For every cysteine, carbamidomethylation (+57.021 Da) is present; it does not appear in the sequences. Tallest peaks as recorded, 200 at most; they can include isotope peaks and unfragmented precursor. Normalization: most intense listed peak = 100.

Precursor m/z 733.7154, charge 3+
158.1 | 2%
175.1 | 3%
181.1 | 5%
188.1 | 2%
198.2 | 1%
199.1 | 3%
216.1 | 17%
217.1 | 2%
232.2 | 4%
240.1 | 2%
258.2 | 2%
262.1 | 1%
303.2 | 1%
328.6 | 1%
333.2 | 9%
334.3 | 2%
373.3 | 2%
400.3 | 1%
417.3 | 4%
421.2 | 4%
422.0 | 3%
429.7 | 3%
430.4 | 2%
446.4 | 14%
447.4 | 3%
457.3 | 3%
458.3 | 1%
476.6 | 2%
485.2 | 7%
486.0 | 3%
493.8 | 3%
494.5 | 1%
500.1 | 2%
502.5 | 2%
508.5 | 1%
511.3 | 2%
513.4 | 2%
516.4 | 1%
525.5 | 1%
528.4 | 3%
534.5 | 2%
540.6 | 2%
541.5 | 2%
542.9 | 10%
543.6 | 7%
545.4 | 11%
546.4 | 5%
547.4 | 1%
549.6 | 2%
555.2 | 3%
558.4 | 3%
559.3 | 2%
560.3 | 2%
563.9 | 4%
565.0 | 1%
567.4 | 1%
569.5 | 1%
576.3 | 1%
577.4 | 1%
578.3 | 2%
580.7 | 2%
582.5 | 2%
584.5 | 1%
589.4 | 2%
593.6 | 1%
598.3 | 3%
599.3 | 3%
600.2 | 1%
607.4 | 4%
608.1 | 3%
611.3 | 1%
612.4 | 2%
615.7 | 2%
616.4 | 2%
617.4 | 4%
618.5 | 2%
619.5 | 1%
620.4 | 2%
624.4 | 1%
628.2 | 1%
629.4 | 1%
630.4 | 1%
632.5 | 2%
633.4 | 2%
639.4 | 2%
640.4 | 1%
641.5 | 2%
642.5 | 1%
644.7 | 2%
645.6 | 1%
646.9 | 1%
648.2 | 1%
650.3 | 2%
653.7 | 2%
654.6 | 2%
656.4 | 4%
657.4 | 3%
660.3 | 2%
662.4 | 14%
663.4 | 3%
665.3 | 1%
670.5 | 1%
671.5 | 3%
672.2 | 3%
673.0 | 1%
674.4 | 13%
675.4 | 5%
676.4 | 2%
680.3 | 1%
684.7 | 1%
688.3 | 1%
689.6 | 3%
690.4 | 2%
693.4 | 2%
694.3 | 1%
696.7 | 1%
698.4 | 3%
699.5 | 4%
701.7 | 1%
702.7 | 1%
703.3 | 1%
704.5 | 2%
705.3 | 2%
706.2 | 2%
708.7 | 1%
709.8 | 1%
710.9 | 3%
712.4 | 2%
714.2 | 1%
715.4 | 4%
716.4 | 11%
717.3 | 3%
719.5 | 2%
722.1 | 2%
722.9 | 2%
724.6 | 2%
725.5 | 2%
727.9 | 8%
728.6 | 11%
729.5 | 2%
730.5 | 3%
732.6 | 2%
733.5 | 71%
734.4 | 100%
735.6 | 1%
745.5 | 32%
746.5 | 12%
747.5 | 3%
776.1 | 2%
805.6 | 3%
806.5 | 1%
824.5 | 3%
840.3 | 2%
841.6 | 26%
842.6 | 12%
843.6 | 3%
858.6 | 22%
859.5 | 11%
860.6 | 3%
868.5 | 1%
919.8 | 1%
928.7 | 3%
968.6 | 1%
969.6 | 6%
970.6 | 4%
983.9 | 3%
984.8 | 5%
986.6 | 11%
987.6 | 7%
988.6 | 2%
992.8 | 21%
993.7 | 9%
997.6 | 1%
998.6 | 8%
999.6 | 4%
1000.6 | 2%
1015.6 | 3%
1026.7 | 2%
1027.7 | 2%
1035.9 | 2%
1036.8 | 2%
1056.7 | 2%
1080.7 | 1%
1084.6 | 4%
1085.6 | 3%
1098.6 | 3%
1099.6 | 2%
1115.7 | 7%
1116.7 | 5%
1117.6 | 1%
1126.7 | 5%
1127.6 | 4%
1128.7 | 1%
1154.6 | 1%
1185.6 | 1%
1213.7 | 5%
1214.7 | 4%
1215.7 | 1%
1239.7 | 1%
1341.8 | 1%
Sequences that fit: {"QLQKEEELQSLQEALQER": "45%"}
Precursor neutral mass: 2198.124 Da
Peak annotations: y1 at 175.1, y4 at 545.4, y4 isotope at 546.4, b9^2+ at 563.9, b10^2+ at 607.4, y5 at 616.4, y6 at 745.5, y6 isotope at 746.5, y8-NH3 at 969.6, y8-NH3 isotope at 970.6, y8 at 986.6, y8 isotope at 987.6, b8 at 998.6, b8 isotope at 999.6, b9 at 1126.7, b9 isotope at 1127.6, b10 at 1213.7, b10 isotope at 1214.7

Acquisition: The sample originates from Trypanosoma brucei. The sample: strain: procyclic form 29-13; material: mitochondrial extract; extract: streptavidin pulldown of biotinylated proteins; genotype: RESC6-TurboID, RESC14 RNAi. Digested with trypsin. The mass spectrometer used was Orbitrap Fusion Lumos, with HCD as the fragmentation method. The fragment scans are low resolution (about ±0.5 m/z).